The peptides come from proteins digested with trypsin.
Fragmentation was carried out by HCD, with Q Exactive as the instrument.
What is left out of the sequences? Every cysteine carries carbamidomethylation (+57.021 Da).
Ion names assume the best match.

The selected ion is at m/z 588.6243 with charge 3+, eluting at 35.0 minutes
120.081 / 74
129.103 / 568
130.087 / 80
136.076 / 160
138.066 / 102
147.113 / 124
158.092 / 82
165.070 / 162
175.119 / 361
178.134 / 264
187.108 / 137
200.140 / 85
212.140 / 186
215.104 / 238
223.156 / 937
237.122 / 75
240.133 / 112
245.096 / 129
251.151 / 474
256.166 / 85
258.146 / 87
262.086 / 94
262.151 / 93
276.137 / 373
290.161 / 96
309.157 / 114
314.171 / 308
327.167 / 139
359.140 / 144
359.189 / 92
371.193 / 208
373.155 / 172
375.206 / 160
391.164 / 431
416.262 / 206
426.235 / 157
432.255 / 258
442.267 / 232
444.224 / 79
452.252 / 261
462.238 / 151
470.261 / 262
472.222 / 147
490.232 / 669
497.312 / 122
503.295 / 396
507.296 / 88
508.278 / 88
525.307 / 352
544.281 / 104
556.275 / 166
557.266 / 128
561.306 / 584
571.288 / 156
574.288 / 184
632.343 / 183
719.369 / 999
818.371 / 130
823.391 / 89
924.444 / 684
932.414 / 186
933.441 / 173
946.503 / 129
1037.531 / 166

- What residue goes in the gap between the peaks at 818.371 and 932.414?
  Gap of 114.043 observed, consistent with residue mass 114.043 for asparagine (N).

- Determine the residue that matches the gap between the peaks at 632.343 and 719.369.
  The match is serine (S): gap 87.026, residue mass 87.032.

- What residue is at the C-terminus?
  That is arginine (R).

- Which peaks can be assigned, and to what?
  175.119 -> y1, 262.151 -> y2, 432.255 -> y4, 503.295 -> y5, 632.343 -> y6, 719.369 -> y7, 946.503 -> y9, 258.146 -> b2, 359.189 -> b3, 237.122 -> b4²⁺, 574.288 -> b5, 818.371 -> b7, 932.414 -> b8, 158.092 -> y1-NH3, 240.133 -> b2-H2O, 556.275 -> b5-H2O, 557.266 -> b5-NH3, 327.167 -> b6-H2O²⁺, 359.140 -> internal PM(+15.99)N, 371.193 -> internal EAGI, 472.222 -> internal PM(+15.99)NI

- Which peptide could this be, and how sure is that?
  KETNTPM(+15.99)NISEAGISR [firm, 99%]
Likely interfering peptide: HITYEDLQR/2 at m/z 587.79, with 251.151 -> b2, 416.262 -> y3, 823.391 -> y6, 924.444 -> y7, 1037.531 -> y8